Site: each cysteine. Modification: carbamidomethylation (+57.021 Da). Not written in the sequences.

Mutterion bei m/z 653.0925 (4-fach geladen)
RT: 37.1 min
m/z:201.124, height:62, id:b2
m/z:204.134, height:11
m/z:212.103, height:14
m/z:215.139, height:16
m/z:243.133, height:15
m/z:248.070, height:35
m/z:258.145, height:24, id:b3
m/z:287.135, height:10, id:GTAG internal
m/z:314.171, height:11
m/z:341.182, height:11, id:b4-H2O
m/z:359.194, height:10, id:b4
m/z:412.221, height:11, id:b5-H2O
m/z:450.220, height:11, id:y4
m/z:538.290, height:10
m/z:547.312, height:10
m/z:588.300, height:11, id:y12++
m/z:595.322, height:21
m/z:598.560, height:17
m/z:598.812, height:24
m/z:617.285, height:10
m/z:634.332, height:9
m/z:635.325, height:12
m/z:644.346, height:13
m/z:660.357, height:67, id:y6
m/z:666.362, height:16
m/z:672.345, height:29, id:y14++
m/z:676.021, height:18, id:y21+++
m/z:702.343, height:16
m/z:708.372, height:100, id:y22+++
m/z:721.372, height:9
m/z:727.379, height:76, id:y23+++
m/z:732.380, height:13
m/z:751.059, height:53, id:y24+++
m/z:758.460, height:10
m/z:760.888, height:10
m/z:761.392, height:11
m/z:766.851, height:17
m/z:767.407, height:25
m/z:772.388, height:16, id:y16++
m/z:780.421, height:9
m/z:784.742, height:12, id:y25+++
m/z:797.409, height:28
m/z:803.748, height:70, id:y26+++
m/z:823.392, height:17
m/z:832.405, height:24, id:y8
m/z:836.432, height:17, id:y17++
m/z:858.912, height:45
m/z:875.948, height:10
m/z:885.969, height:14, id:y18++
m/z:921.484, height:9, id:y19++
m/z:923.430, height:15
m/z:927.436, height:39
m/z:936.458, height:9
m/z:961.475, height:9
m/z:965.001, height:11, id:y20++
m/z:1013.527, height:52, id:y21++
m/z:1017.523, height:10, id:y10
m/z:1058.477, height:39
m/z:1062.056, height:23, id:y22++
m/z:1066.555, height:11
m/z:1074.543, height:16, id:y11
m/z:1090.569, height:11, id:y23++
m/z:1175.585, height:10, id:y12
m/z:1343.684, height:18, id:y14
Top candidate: SLGTAGPPSAVKAEPATGGKGDPLSSEK, probability 99%
Modified residues: none | Molecular formula: C111H185N31O41 | Mass error: +2.5 ppm | Backbone bonds with an ion: 18 of 27 | Protein: G protein-regulated inducer of neurite outgrowth 1 (GPRIN1, Q7Z2K8) | Observed mass: 2608.341 Da | Residues the ladder does not order: S1-L2, A13-E14, P15-A16, G19-K20, G21-D22, P23-L24, S25-K28

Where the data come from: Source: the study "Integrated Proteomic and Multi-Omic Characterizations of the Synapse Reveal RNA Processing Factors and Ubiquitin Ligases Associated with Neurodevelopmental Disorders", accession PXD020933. Species in the dataset: Homo sapiens and Mus musculus. Sample details: strain: hiPSC-derived induced neurons; material: induced neurons; time: 3 weeks; extract: postsynaptic density fraction. The digesting enzyme was trypsin. Instrument: Q Exactive, HCD.